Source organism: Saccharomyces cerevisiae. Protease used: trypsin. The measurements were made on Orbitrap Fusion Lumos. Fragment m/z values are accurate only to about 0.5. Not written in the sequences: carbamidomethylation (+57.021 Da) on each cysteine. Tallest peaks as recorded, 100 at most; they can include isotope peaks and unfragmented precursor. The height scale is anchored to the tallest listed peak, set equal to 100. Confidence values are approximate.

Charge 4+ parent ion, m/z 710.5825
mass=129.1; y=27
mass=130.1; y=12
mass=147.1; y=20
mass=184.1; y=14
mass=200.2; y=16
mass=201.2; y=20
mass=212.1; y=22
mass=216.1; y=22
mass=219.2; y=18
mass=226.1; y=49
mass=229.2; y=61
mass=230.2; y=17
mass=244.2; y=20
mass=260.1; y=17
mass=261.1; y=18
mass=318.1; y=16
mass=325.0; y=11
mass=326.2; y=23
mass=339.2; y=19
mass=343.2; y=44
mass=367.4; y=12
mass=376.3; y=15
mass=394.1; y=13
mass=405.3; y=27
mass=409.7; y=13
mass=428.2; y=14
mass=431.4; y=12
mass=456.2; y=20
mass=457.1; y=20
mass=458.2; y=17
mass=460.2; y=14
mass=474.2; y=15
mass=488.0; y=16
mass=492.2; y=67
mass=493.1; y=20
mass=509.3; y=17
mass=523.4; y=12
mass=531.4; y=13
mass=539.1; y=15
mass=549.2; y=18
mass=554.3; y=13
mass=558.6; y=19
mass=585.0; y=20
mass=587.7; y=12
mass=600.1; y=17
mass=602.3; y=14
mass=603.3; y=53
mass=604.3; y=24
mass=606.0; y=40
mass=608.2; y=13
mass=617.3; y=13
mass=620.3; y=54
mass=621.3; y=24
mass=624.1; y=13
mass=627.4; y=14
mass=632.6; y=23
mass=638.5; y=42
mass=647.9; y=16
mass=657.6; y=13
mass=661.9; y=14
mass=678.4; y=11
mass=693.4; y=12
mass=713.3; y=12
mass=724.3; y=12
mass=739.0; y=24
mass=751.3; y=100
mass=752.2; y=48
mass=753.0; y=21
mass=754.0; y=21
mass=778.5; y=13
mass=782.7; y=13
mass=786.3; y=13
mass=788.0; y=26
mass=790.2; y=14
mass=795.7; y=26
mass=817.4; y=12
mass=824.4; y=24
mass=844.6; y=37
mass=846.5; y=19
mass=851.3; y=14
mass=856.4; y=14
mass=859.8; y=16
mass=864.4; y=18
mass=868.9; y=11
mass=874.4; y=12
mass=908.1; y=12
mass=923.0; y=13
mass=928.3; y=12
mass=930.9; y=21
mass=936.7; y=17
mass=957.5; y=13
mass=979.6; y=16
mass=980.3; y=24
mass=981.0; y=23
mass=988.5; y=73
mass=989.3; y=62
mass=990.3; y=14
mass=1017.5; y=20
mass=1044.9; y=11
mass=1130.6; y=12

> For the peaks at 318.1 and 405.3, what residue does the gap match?
The residue matching the gap of 87.2 is serine (S), residue mass 87.0.

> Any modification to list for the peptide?
No modification to report.

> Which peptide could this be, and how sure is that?
  NNNITDSKKDPNEEFNDIMQSSGNK (very high, 99%)

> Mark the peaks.
* 147.1 = y1
* 261.1 = y2
* 318.1 = y3
* 405.3 = y4
* 492.2 = y5
* 620.3 = y6
* 751.3 = y7
* 864.4 = y8
* 229.2 = b2
* 343.2 = b3
* 456.2 = b4
* 1130.6 = b10
* 930.9 = b16(2+)
* 988.5 = b17(2+)
* 1044.9 = b18(2+)
* 474.2 = y5-18
* 602.3 = y6-18
* 201.2 = a2
* 979.6 = y9 or b17-18(2+)
* 493.1 = y5 iso1
* 621.3 = y6 iso1
* 752.2 = y7 iso1

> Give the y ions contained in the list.
y1, y2, y3, y4, y5, y6, y7 and y8.

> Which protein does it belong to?
Serine/threonine-protein phosphatase PP-Z1 (PPZ1, P26570), residues 327 to 351.